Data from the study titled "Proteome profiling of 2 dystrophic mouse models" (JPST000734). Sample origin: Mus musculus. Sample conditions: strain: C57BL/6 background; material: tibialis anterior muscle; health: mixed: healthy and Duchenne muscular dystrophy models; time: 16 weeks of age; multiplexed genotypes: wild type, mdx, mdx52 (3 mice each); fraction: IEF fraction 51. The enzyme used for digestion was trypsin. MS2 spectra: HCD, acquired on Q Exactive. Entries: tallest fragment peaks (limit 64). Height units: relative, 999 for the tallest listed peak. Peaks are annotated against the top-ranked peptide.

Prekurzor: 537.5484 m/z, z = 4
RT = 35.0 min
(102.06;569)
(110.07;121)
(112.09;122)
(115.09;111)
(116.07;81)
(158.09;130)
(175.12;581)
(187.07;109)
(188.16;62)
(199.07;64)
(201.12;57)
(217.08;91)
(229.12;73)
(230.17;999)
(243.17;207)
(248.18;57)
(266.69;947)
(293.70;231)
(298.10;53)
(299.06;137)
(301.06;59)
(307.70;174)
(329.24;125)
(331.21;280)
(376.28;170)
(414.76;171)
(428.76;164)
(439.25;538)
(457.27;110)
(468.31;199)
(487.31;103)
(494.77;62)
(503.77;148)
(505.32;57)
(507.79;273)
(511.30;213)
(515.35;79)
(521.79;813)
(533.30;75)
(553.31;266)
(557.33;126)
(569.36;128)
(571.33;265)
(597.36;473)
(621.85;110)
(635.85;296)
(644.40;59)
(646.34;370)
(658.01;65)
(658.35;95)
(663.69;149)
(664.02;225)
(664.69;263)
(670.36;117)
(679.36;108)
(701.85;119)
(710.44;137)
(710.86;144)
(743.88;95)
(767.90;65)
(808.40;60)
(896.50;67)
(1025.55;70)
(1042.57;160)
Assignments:
Imm-E: 102.06
Imm-R-NH3: 112.09
y(1)-NH3: 158.09
y(1): 175.12
internal EG: 187.07
internal ES-H2O: 199.07
internal EV-CO: 201.12
internal ES: 217.08
internal EV: 229.12
intact tag: 230.17
b(2)++: 243.17
y(2)++: 266.69
b(3)++: 307.70
b(1): 329.24
y(3)++: 331.21
b(5)++: 428.76
y(5)++: 439.25
b(6)++: 457.27
b(2)-NH3: 468.31
internal Q[Deamidated]K[TMT6plex]: 487.31
y(6)-H2O++: 494.77
y(6)++: 503.77
y(2)-NH3: 515.35
b(7)++: 521.79
p-NH3++++: 533.30
y(7)++: 553.31
b(8)++: 571.33
b(3)-NH3: 597.36
b(9)++: 635.85
y(3)-NH3: 644.40
y(9)++: 646.34
b(13)+++: 658.35
b(10)-H2O++: 670.36
y(10)-H2O++: 701.85
b(4)-NH3: 710.44
y(10)++: 710.86
b(11)++: 743.88
b(12)++: 808.40
b(6)-NH3: 896.50
b(7)-NH3: 1025.55
b(7): 1042.57
Peptide: [TMT6plex]-VRELEGEVESEQ[Deamidated]K[TMT6plex]R - confident
PTMs: a TMT 6/10/11-plex tag on the N-terminus, deamidation on Q12 and a TMT 6/10/11-plex tag on K13 | Molecular formula: C85[13C]8H157N23[15N]2O32 | Precursor error: +0.4 ppm | Share of listed intensity explained: 76% | Bond coverage: 12 of 13 | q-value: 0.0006 | Protein: Myosin-2 (Myh2, G3UW82) | Organism: Mus musculus | Measured neutral mass: 2146.164 Da | Order not shown by the fragments: S10-E11